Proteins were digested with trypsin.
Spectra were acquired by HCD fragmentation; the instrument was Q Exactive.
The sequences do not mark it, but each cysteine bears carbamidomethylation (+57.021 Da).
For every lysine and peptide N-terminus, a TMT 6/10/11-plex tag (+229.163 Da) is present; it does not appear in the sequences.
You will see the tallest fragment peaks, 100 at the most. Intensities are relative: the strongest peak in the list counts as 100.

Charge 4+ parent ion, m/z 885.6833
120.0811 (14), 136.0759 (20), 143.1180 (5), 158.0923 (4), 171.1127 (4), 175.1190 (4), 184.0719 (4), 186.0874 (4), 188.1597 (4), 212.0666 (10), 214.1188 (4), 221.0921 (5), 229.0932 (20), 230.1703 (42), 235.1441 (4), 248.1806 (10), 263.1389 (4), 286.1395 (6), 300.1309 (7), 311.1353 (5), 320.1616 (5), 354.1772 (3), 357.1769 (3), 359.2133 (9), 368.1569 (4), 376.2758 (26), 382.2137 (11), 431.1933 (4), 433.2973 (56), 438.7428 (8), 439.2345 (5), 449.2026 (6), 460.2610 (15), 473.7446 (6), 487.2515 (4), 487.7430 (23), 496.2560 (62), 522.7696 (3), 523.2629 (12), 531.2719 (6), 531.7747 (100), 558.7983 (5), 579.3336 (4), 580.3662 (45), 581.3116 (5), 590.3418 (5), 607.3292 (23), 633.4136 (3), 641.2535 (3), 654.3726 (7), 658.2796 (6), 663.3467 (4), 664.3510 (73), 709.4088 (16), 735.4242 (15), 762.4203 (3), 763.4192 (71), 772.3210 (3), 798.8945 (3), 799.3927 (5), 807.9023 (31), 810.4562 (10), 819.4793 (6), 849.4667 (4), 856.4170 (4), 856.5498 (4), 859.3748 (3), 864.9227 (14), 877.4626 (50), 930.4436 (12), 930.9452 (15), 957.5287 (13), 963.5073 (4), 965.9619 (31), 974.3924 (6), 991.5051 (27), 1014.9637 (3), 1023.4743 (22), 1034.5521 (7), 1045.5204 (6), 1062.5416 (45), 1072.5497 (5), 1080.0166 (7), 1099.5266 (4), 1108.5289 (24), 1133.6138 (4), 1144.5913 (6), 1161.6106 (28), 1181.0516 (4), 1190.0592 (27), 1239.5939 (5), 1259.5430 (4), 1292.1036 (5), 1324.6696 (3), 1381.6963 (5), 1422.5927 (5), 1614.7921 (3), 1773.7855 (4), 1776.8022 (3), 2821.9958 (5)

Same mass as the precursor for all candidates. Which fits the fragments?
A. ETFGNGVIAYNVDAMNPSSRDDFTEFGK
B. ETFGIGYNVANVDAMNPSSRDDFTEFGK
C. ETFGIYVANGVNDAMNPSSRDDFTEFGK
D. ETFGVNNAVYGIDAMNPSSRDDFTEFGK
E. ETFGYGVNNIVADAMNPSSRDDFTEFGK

ETFGVNNAVYGIDAMNPSSRDDFTEFGK, listed as D. Matched ions (b and y): 18 for A, 18 for B, 18 for C, 29 for D and 20 for E.

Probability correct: 0.99
Ion assignments: Imm-F = 120.0811, Imm-Y = 136.0759, internal AV-CO = 143.1180, internal NA-CO = 158.0923, internal AV = 171.1127, internal NA = 186.0874, internal VN = 214.1188, internal YG = 221.0921, internal NN = 229.0932, intact tag = 230.1703, internal VY-CO = 235.1441, internal VY = 263.1389, internal GID = 286.1395, internal NNA = 300.1309, internal VYG = 320.1616, internal GIDA = 357.1769, b1+ = 359.2133, y1+ = 376.2758, internal IDAM = 431.1933, y2+ = 433.2973, internal YGID = 449.2026, b2+ = 460.2610, a3+ = 579.3336, y3+ = 580.3662, b3+ = 607.3292, internal PSSRDD = 658.2796, b4+ = 664.3510, y4+ = 709.4088, a5+ = 735.4242, b5+ = 763.4192, y12-H2O++ = 798.8945, y12-NH3++ = 799.3927, y12++ = 807.9023, y5+ = 810.4562, a6+ = 849.4667, y13-NH3++ = 856.4170, y13++ = 864.9227, b6+ = 877.4626, y14++ = 930.4436, y14++ iso1 = 930.9452, y6+ = 957.5287, a7+ = 963.5073, y15++ = 965.9619, b7+ = 991.5051, y16-NH3++ = 1014.9637, y16++ = 1023.4743, a8+ = 1034.5521, b8-NH3+ = 1045.5204, b8+ = 1062.5416, y7+ = 1072.5497, y17++ = 1080.0166, y18-H2O++ = 1099.5266, y18++ = 1108.5289, a9+ = 1133.6138, b9-NH3+ = 1144.5913, b9+ = 1161.6106, y19-H2O++ = 1181.0516, y19++ = 1190.0592, y20++ = 1239.5939, b22++ = 1292.1036, b10+ = 1324.6696, b11+ = 1381.6963, y12+ = 1614.7921